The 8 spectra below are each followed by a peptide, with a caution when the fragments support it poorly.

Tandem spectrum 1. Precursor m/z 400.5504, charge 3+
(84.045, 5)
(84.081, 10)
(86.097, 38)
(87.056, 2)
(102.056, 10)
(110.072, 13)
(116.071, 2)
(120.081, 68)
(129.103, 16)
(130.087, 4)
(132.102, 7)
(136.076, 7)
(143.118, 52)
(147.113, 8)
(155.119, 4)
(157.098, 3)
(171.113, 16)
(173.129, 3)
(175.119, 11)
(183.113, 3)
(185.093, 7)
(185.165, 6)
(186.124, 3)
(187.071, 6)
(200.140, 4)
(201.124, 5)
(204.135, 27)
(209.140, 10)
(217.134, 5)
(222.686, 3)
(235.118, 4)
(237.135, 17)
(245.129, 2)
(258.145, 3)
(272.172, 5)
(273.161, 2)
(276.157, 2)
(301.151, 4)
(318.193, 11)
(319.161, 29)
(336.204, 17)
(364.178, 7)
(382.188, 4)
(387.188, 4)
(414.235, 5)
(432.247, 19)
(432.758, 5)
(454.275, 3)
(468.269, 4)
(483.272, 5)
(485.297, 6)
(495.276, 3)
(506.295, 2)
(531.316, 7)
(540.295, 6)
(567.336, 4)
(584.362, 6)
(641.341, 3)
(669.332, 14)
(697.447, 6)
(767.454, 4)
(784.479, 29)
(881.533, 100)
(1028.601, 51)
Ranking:
1. HVVFGEVLN[Deamidated]GK | 0.99
Elemental formula: C55H86N14O16; Calculated mass: 1198.6346 Da; Share of listed intensity explained: 47%
Assigned peaks:
- y1, 147.11
- y2, 204.14
- y3, 319.16
- y4, 432.25
- y5, 531.32
- b2, 237.14
- b3, 336.20
- b4, 483.27
- b5, 540.30
- b6, 669.33
- y1-H2O, 129.10
- y1-NH3, 130.09
- y2-H2O, 186.12
- y3-H2O, 301.15
- y4-H2O, 414.24
- b3-H2O, 318.19
- a2, 209.14
- a6, 641.34
- imm E-H2O, 84.05
- imm K-NH3, 84.08
- imm L/I, 86.10
- imm E, 102.06
- imm H, 110.07
- imm F, 120.08

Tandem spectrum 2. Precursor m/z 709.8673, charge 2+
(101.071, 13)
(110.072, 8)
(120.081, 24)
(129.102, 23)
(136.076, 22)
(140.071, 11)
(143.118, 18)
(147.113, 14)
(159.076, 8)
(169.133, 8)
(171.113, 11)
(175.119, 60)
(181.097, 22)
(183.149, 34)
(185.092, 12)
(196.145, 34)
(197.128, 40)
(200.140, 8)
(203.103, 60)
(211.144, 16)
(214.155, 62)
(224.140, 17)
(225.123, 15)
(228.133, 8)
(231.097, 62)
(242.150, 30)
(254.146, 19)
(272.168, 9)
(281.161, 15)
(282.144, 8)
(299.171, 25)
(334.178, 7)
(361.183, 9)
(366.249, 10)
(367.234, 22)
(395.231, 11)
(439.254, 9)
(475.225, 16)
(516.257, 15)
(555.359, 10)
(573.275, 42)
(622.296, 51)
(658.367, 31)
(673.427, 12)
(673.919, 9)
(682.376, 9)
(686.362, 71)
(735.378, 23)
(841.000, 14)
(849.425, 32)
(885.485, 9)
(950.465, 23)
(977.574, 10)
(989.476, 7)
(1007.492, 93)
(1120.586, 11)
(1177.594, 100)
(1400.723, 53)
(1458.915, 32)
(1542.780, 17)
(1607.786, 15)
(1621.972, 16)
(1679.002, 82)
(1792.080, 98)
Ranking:
1. QLGLGTNIFNADR | 0.90
Elemental formula: C61H99N19O20; Calculated mass: 1417.7314 Da; Share of listed intensity explained: 38%; Protein match: Plasma membrane ATPase (BJF96_g5017, A0A2J8C3N6); Species: Verticillium dahliae
Assigned peaks:
- y1, 175.12
- y3, 361.18
- y4, 475.23
- y5, 622.30
- y6, 735.38
- y7, 849.43
- y8, 950.47
- y9, 1007.49
- y11, 1177.59
- b2, 242.15
- b3, 299.17
- y9-H2O, 989.48
- b2-H2O, 224.14
- b2-NH3, 225.12
- b3-H2O, 281.16
- b3-NH3, 282.14
- b4-NH3, 395.23
- a1, 101.07
- a2, 214.16
- GLG internal, 228.13
- imm F, 120.08

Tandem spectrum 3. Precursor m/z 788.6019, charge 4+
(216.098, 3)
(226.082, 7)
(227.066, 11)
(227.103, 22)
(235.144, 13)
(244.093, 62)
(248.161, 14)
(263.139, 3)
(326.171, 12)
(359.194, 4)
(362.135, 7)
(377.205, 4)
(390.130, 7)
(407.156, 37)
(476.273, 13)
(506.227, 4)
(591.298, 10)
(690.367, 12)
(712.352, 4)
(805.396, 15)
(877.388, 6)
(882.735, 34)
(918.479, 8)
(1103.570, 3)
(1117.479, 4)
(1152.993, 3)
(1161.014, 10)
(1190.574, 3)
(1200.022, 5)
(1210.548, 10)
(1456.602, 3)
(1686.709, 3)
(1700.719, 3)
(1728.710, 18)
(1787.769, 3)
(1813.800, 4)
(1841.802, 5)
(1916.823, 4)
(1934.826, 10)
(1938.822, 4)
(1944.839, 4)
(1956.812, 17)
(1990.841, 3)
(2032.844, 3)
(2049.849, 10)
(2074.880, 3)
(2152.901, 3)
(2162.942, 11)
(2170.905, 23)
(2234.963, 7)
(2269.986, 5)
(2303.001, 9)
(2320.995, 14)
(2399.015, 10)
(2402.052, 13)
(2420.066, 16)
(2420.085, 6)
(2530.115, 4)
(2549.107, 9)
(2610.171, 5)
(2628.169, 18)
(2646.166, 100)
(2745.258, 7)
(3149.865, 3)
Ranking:
1. DQYVPEVSALDFTQNSESGQLDVDVETK with a calcium ion in place of two protons (+37.947 Da) (unlocalised) | 0.90
Protein match: 40S ribosomal protein S17 (BJF96_g8573, A0A2J8BTM0); Species: Verticillium dahliae
Assigned peaks:
- y2, 248.16
- y3, 377.21
- y4, 476.27
- y5, 591.30
- y6, 690.37
- y7, 805.40
- y8, 918.48
- y10, 1103.57
- y11, 1190.57
- y15, 1686.71
- y16, 1787.77
- y17, 1934.83
- y18, 2049.85
- y19, 2162.94
- y20(2+), 1117.48
- y21, 2321.00
- y21(2+), 1161.01
- y22, 2420.09
- y22(2+), 1210.55
- y23, 2549.11
- y24, 2646.17
- y25, 2745.26
- b2, 244.09
- b3, 407.16
- b4, 506.23
- y3-H2O, 359.19
- y17-H2O, 1916.82
- y18-NH3, 2032.84
- y21-H2O, 2303.00
- y22-H2O, 2402.05
- y24-H2O, 2628.17
- b2-H2O, 226.08
- b2-NH3, 227.07
- b3-NH3, 390.13
- a2, 216.10
- PE internal, 227.10
- YV-CO internal, 235.14
- YV internal, 263.14
- VPE internal, 326.17

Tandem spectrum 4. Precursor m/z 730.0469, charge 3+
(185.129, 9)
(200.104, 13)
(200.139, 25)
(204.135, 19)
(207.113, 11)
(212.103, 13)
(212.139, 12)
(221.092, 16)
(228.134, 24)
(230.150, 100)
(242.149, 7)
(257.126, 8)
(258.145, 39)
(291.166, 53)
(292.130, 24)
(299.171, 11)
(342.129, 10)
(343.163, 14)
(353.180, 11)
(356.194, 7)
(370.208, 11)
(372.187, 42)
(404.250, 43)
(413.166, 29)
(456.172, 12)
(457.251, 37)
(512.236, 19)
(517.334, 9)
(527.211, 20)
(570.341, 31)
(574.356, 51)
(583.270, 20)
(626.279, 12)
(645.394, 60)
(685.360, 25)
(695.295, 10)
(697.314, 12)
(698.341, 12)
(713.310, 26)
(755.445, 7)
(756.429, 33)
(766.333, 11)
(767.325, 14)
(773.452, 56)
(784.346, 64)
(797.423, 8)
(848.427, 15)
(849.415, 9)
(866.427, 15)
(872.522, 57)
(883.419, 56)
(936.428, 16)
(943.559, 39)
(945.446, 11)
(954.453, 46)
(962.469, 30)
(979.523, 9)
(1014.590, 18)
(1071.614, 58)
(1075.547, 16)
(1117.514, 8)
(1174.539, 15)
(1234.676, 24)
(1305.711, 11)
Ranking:
1. [Carbamidomethyl]-SINPDEAVAYGAAVQAGILSGK | 0.55
2. other | 0.45
Assigned peaks:
- y2, 204.14
- y3, 291.17
- y4, 404.25
- y5, 517.33
- y6, 574.36
- y7, 645.39
- y8, 773.45
- y9, 872.52
- y10, 943.56
- y11, 1014.59
- y12, 1071.61
- y13, 1234.68
- y14, 1305.71
- b2, 258.15
- b3, 372.19
- b6, 713.31
- b7, 784.35
- b8, 883.42
- b9, 954.45
- b10, 1117.51
- b11, 1174.54
- y8-H2O, 755.45
- y8-NH3, 756.43
- b6-H2O, 695.30
- b7-H2O, 766.33
- b7-NH3, 767.33
- a2, 230.15
- QA internal, 200.10
- IN-CO internal, 200.14
- NP internal, 212.10
- YG internal, 221.09
- IN internal, 228.13
- AVA internal, 242.15
- QAG internal, 257.13
- AYG internal, 292.13
- AVQ internal, 299.17
- PDE internal, 342.13
- VQAG internal, 356.19
- AAVQ internal, 370.21
- PDEA internal, 413.17
- NPDE internal, 456.17
- PDEAV internal, 512.24
- PDEAVA internal, 583.27

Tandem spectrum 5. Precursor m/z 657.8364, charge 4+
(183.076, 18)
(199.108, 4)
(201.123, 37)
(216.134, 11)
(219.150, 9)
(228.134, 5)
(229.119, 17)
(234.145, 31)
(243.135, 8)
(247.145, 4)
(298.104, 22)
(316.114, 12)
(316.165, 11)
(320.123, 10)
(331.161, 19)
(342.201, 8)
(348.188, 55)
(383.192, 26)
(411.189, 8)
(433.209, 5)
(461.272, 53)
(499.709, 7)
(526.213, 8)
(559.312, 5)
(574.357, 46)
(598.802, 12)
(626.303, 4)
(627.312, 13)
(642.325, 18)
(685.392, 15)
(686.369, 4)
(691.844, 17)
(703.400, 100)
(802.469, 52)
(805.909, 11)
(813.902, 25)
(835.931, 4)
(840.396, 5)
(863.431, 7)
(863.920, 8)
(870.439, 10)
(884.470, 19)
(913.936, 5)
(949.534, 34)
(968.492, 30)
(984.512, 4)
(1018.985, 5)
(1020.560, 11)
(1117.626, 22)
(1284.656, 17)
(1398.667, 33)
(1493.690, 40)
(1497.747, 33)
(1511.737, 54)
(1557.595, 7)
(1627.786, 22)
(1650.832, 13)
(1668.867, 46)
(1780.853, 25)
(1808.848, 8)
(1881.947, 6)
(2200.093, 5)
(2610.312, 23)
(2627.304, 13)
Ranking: not identified

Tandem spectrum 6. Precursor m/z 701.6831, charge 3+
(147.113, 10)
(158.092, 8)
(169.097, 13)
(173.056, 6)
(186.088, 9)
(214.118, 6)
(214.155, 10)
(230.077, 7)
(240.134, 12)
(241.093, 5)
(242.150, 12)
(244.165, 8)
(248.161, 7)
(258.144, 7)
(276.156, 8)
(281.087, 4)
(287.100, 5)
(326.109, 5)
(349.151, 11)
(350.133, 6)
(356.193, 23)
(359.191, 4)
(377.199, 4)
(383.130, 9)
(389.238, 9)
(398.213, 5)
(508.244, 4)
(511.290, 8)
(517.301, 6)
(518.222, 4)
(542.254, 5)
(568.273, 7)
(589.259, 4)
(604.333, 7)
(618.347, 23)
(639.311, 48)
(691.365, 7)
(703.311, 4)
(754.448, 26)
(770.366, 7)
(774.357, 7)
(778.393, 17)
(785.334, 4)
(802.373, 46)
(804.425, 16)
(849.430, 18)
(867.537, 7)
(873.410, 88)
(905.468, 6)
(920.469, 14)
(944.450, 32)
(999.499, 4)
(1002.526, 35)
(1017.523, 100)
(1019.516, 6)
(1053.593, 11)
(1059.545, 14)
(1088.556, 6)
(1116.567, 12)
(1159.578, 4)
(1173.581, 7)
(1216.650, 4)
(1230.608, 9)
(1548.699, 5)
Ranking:
1. [Carbamidomethyl]-IANPDAYAAAAPAASSGAVETK | 0.75
2. other | 0.25
Assigned peaks:
- y1, 147.11
- y2, 248.16
- y3, 377.20
- y6, 604.33
- y7, 691.37
- y8, 778.39
- y9, 849.43
- y10, 920.47
- y11, 1017.52
- y12, 1088.56
- b2, 242.15
- b3, 356.19
- b5, 568.27
- b6, 639.31
- b7, 802.37
- b8, 873.41
- b9, 944.45
- y3-H2O, 359.19
- y11-H2O, 999.50
- a2, 214.16
- AN-CO internal, 158.09
- AP internal, 169.10
- AN internal, 186.09
- AAA internal, 214.12
- AAP internal, 240.13
- DAY internal, 350.13
- PDAYA internal, 518.22
- PDAYAA internal, 589.26

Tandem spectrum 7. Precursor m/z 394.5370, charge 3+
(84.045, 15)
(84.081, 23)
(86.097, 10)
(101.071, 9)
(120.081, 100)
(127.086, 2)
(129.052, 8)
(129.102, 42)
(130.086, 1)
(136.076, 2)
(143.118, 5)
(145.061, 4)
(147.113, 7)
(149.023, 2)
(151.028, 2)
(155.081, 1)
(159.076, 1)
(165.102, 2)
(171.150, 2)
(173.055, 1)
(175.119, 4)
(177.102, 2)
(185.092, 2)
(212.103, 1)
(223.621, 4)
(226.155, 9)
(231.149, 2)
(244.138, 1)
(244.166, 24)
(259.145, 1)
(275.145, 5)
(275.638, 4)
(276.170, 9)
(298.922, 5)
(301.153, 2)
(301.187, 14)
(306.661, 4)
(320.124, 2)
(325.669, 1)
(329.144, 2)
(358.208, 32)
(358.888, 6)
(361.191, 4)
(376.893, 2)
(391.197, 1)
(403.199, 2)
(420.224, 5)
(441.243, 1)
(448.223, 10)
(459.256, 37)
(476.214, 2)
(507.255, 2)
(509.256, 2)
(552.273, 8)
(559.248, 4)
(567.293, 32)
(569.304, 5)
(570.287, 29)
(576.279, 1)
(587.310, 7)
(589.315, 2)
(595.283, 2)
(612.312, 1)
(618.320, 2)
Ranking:
1. FKN[Deamidated]GFQTGGPK | 0.98
Elemental formula: C54H80N14O16; Calculated mass: 1180.5877 Da; Share of listed intensity explained: 81%; Protein match: Ribosomal protein L37 (BJF96_g8757, A0A2J8F9L4); Species: Verticillium dahliae
Assigned peaks:
- y1, 147.11
- y2, 244.17
- y3, 301.19
- y4, 358.21
- y5, 459.26
- y6, 587.31
- b2, 276.17
- b3, 391.20
- b4, 448.22
- b5, 595.28
- y1-H2O, 129.10
- y1-NH3, 130.09
- y2-H2O, 226.16
- y5-H2O, 441.24
- y6-H2O, 569.30
- y6-NH3, 570.29
- y10-NH3(2+), 509.26
- b2-NH3, 259.15
- a4, 420.22
- a5, 567.29
- GP-CO internal, 127.09
- N[Deamidated]G-CO internal, 145.06
- GP internal, 155.08
- TG internal, 159.08
- N[Deamidated]G internal, 173.06
- GGP internal, 212.10
- N[Deamidated]GF internal, 320.12
- imm Q-NH3, 84.05
- imm K-NH3, 84.08
- imm Q, 101.07
- imm F, 120.08

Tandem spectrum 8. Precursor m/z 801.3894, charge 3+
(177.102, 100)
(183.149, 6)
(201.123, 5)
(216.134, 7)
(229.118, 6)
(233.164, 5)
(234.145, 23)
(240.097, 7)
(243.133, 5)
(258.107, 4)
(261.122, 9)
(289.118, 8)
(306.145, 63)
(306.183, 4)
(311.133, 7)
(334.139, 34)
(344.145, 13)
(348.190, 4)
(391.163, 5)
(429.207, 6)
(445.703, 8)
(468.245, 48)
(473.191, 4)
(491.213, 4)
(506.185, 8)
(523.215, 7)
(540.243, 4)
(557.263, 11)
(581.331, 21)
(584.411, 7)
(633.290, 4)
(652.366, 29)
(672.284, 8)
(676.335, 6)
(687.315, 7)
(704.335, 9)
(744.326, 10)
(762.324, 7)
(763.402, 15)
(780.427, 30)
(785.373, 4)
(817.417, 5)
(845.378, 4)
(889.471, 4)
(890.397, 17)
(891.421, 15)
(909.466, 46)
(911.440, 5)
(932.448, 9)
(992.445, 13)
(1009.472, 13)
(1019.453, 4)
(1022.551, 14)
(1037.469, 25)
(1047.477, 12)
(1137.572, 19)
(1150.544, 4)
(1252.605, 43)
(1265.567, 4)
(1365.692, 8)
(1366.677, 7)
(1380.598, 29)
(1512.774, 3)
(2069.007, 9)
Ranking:
1. [Carbamidomethyl]-FEGDKQQFLDDLEQALYASK | 0.60
2. FE[Carbamidomethyl]GDKQQFLDDLEQALYASK | 0.10
3. other | 0.30
Assigned peaks (first sequence):
- y2, 234.15
- y4, 468.25
- y5, 581.33
- y6, 652.37
- y7, 780.43
- y8, 909.47
- y9, 1022.55
- y10, 1137.57
- y11, 1252.61
- y12, 1365.69
- y13, 1512.77
- y18, 2069.01
- b2, 334.14
- b3, 391.16
- b4, 506.19
- b7, 890.40
- b7(2+), 445.70
- b8, 1037.47
- b9, 1150.54
- b10, 1265.57
- b10(2+), 633.29
- b11, 1380.60
- y2-H2O, 216.13
- y7-NH3, 763.40
- b6-H2O, 744.33
- b8-H2O, 1019.45
- a1, 177.10
- a2, 306.15
- a8, 1009.47
- LD-CO internal, 201.12
- LD internal, 229.12
- EQ-H2O internal, 240.10
- LE internal, 243.13
- EQ internal, 258.11
- LDD internal, 344.15
- ALY internal, 348.19
- GDKQ internal, 429.21
- FLDD internal, 491.21

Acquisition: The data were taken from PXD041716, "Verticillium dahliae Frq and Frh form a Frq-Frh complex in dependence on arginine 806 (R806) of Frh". Material from Verticillium dahliae JR2 was analysed. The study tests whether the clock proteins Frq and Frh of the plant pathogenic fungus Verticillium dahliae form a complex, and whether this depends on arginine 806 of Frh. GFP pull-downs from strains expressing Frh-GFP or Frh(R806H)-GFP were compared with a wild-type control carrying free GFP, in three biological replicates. The peptides come from proteins digested with trypsin. Spectrometer: Q Exactive HF. Note that fragments of known charge are reported as if singly charged.